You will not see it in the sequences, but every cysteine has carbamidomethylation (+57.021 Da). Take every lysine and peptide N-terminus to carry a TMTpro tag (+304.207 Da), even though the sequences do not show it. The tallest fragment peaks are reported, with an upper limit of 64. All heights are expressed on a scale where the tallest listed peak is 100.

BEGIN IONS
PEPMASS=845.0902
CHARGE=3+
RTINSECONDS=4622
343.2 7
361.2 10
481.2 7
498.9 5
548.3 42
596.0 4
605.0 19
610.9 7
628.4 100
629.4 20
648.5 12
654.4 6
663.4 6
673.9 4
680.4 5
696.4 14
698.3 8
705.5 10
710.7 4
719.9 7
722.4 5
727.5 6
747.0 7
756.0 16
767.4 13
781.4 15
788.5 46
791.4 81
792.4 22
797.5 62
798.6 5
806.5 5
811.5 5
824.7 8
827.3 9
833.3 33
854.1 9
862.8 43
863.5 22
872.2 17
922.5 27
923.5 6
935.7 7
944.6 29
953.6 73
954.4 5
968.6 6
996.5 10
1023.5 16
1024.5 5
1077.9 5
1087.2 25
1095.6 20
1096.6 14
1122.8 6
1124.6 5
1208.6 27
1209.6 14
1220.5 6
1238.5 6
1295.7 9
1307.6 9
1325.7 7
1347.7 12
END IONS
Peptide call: DLYANN(deam)VLSGGTTMYPGIADR, 55%; or DLYAN(deam)NVLSGGTTMYPGIADR, 45%
The peaks do not settle the modification site.
Precursor neutral mass: 2532.249 Da
Fragment annotation for the leading candidate: 343.2 y3-H2O, 361.2 y3, 548.3 b7²⁺, 605.0 b8²⁺, 610.9 y12-H2O²⁺, 628.4 y6, 629.4 y6+i, 648.5 b9²⁺, 654.4 y13-H2O²⁺, 663.4 y13²⁺, 696.4 b3, 705.5 b11²⁺, 719.9 y14²⁺, 747.0 b12-H2O²⁺, 756.0 b12²⁺, 767.4 b4, 791.4 y7, 792.4 y7+i, 797.5 b13-H2O²⁺, 806.5 b13²⁺, 827.3 y16²⁺, 862.8 b14-H2O²⁺, 863.5 b5-H2O, 872.2 b14²⁺, 922.5 y8, 923.5 y8+i, 944.6 b15-H2O²⁺, 953.6 b15²⁺, 996.5 b6, 1023.5 y9, 1024.5 y9+i, 1087.2 b18²⁺, 1095.6 b7, 1096.6 b7+i, 1122.8 b19²⁺, 1124.6 y10, 1208.6 b8, 1209.6 b8+i, 1238.5 y12, 1295.7 b9, 1307.6 y13-H2O, 1325.7 y13

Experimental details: The sample comes from Homo sapiens. The sample: material: retina (macular punch inferior to fovea); mixed in multiplex: post-mortem interval 12 h and 18 h, 7 donors; fraction: high pH fraction 23% acetonitrile. Proteins were proteolysed with trypsin. How were the spectra acquired? On Orbitrap Eclipse, using CID. MS2 resolution: low (0.5 m/z tolerance).